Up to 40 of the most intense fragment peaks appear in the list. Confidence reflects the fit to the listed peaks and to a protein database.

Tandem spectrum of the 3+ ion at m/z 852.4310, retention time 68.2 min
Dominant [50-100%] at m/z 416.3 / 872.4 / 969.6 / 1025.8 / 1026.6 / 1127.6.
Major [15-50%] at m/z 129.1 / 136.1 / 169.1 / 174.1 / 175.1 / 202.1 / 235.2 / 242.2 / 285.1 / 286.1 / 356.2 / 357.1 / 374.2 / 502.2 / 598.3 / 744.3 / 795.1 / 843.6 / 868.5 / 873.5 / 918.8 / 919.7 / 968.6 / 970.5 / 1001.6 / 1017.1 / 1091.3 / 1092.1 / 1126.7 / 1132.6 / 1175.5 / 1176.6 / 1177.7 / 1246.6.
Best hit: NSTAMLTTFNEVN[+0.9840]MKPIMDLRK
Chance of being right: 30%
Competing matches: NSTAMLTTFNEVNMKPIMDLR[+0.9840]K (confidence 25%)
The fragments leave the site open.
Precursor neutral mass: 2554.271 Da
Annotation for the leading candidate: 969.6 (y16++) | 416.3 (y3) | 872.4 (y7) | 1025.8 (y17++) | 129.1 (y1-H2O) | 1091.3 (y18++) | 285.1 (b3-H2O or y2-H2O) | 356.2 (b4-H2O) | 918.8 (y15++) | 868.5 (y14++) | 873.5 (y7 isotope) | 202.1 (b2) | 1017.1 (y17-H2O++) | 1246.6 (y10) | 174.1 (a2) | 795.1 (y13++) | 374.2 (b4)

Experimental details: The protease used was trypsin. Recorded with HCD fragmentation (instrument: Orbitrap Fusion). Fragment tolerance: 0.5 m/z.